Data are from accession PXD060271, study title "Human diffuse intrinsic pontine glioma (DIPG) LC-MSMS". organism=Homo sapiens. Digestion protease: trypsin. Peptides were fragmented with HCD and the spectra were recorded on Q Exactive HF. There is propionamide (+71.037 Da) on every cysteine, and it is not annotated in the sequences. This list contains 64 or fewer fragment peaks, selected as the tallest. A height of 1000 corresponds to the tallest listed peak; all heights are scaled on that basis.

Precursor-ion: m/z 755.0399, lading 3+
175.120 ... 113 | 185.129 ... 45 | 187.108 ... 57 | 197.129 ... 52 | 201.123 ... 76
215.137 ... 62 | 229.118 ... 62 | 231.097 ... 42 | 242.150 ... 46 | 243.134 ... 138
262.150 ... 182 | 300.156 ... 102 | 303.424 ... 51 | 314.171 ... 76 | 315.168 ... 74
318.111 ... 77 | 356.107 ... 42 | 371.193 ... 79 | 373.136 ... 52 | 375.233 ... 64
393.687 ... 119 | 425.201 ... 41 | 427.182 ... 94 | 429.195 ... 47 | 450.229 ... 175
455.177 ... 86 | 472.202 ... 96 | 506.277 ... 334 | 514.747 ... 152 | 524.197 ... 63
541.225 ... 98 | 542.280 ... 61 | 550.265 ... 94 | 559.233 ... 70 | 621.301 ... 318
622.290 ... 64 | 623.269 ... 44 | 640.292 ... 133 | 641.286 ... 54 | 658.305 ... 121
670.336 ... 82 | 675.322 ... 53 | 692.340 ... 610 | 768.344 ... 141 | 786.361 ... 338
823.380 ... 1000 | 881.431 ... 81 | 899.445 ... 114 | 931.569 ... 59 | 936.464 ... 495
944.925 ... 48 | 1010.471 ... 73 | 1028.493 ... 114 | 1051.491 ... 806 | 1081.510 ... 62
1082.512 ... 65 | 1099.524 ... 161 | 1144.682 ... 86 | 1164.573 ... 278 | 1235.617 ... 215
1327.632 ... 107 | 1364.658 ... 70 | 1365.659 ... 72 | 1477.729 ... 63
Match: QEDVSVQLEALDIMADMLSR
Match confidence: confident
Precursor error: +4.7 ppm | Matched intensity: 85% | Bond coverage: 17 of 19 | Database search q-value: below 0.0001 | Protein: Cullin-associated NEDD8-dissociated protein 1 (CAND1, Q86VP6) | Organism: Homo sapiens | Measured neutral mass: 2262.098 Da | Order not fixed by the main ion series: Q1-D3
Fragment ions:
- 175.120: y1
- 185.129: internal AL
- 187.108: internal VS
- 201.123: internal LS
- 215.137: internal LE-CO
- 229.118: internal LD
- 242.150: internal QL
- 243.134: internal LE
- 262.150: y2
- 300.156: internal ALD
- 314.171: internal LEA
- 315.168: internal SVQ
- 318.111: internal MAD
- 356.107: b3-NH3
- 371.193: internal QLE
- 373.136: b3
- 375.233: y3
- 429.195: internal EALD
- 455.177: b4-NH3
- 472.202: b4
- 506.277: y4
- 541.225: b5-H2O
- 559.233: b5
- 621.301: y5
- 640.292: b6-H2O
- 641.286: b6-NH3
- 658.305: b6
- 692.340: y6
- 768.344: b7-H2O
- 786.361: b7
- 823.380: y7
- 881.431: b8-H2O
- 899.445: b8
- 936.464: y8
- 1010.471: b9-H2O
- 1028.493: b9
- 1051.491: y9
- 1081.510: b10-H2O
- 1082.512: b10-NH3
- 1099.524: b10
- 1164.573: y10
- 1235.617: y11
- 1327.632: b12
- 1364.658: y12
- 1365.659: y12 M+1
- 1477.729: y13